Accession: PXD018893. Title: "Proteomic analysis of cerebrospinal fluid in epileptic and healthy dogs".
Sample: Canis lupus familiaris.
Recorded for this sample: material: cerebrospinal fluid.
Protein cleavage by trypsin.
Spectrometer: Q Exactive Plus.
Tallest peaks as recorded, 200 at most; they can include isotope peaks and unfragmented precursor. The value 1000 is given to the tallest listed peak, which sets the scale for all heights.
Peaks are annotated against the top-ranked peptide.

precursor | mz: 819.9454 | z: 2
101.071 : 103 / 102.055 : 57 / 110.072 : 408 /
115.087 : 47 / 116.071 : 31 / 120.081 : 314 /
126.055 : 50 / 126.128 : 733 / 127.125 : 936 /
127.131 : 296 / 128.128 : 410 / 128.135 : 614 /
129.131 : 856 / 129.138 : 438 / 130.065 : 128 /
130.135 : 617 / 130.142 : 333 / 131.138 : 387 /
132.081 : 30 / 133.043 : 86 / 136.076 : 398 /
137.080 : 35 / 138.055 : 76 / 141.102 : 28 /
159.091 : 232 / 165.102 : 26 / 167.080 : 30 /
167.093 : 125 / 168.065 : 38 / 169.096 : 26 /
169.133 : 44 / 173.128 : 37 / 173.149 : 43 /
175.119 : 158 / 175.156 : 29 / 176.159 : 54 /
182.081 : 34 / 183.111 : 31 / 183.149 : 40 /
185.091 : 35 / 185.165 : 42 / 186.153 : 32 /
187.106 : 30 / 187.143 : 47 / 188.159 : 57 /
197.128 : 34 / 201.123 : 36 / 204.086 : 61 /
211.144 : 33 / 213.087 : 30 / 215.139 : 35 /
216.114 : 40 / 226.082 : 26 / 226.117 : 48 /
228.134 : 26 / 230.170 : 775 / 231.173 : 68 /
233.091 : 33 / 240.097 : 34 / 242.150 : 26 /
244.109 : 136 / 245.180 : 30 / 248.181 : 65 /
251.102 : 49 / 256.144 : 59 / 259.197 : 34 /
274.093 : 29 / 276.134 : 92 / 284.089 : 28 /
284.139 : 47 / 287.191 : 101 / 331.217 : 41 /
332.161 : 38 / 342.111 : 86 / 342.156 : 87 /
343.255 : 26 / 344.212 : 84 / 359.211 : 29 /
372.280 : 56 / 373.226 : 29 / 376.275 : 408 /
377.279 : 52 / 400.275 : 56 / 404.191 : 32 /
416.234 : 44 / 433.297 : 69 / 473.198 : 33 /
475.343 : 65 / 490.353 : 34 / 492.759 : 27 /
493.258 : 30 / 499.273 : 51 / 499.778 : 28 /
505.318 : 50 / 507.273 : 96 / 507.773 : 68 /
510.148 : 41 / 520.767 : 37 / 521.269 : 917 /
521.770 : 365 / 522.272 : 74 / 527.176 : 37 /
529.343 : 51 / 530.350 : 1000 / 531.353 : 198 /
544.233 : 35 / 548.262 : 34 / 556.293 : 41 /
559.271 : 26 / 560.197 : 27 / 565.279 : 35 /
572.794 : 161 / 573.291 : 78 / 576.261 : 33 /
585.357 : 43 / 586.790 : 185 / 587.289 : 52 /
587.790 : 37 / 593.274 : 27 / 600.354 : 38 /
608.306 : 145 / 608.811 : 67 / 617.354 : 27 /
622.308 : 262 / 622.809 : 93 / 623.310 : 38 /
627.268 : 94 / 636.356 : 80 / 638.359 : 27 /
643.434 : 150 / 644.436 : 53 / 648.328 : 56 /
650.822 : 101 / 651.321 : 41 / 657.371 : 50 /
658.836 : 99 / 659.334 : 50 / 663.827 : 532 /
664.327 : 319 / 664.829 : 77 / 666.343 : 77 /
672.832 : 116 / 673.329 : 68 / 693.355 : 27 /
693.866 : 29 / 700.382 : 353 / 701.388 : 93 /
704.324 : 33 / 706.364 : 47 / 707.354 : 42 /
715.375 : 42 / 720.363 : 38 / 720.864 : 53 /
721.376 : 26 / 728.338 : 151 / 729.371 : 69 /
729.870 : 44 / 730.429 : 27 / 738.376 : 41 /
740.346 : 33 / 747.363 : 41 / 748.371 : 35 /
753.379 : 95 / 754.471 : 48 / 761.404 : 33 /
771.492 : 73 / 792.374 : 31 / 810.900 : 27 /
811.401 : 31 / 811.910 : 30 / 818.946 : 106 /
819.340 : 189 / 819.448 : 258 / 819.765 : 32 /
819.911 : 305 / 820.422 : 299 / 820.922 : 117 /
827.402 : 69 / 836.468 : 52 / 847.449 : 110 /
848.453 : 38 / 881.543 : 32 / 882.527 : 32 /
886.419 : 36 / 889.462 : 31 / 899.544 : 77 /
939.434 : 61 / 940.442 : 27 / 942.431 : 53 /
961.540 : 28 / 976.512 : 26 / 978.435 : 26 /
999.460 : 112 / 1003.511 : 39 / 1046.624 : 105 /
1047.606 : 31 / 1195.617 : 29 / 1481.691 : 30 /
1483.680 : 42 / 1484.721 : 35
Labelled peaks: y1 376.28, y2 433.30, y3 530.35, y4 643.43, y5 771.49, y6 899.54, y7 1046.62, b2 251.10, b5 593.27, b6 740.35, y5-NH3 754.47, y6-NH3 882.53, b2-H2O 233.09, b3-H2O 332.16, a5 565.28, FQQ internal 404.19, imm(Q) 101.07, imm(F) 120.08, imm(Y) 136.08, imm(W) 159.09, cleaved tag 230.17, reporter ion 126.13, reporter ion 127.13, reporter ion 127.13, reporter ion 128.13, reporter ion 128.14, reporter ion 129.13, reporter ion 129.14, reporter ion 130.14, reporter ion 130.14, reporter ion 131.14, imm(Y) M+1 137.08, cleaved tag M+1 231.17, y1 M+1 377.28, y3 M+1 531.35, y4 M+1 644.44
Proposed sequence: YSVGWFQQLPGK(tmt) (prob. 0.99)
PTMs: a TMT 6/10/11-plex tag on K12
Formula: C76[13C]4H116N17[15N]O19
Calculated monoisotopic mass: 1637.8769 Da
Mass error: -0.4 ppm
Explained intensity: 45%
Bond coverage: 8 of 11
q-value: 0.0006
Order taken from the database: Y1-S2, V3-W5